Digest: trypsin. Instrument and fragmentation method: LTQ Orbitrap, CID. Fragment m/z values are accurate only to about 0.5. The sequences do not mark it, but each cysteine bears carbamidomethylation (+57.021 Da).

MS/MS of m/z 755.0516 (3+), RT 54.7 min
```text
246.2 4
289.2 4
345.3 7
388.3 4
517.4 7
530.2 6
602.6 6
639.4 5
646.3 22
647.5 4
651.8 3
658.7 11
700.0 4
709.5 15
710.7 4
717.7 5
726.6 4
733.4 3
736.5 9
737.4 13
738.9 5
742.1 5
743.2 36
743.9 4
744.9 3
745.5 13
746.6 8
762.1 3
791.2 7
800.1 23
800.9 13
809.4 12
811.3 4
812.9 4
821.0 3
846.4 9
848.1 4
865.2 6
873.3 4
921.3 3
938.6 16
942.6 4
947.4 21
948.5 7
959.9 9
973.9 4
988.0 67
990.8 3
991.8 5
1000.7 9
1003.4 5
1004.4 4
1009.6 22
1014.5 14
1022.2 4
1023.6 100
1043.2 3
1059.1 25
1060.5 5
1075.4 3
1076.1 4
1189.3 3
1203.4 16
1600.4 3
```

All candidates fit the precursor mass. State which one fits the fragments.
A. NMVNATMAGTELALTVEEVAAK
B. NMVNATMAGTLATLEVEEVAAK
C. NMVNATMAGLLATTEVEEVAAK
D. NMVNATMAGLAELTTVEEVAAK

D
How many b and y ions does each candidate match? 14 for A, 13 for B, 14 for C and 18 for D.

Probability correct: 0.99
Peak assignments:
  1023.6 b20²⁺
  988.0 b19²⁺
  1059.1 b21²⁺
  1009.6 y20²⁺
  646.3 y6
  947.4 y9
  938.6 b18²⁺
  1203.4 b12
  709.5 b14²⁺
  1014.5 b20-H2O²⁺
  745.5 y7
  809.4 b16²⁺
  658.7 b13²⁺
  846.4 y8
  959.9 y19²⁺
  1000.7 y20-H2O²⁺
  746.6 y7+i
  948.5 y9+i
  345.3 b3
  517.4 y5
  530.2 b5
  1060.5 y10
  1003.4 b10
  289.2 y3
  388.3 y4
  1004.4 b10+i
  873.3 b9-NH3
  647.5 y6+i
  246.2 b2
  762.1 b7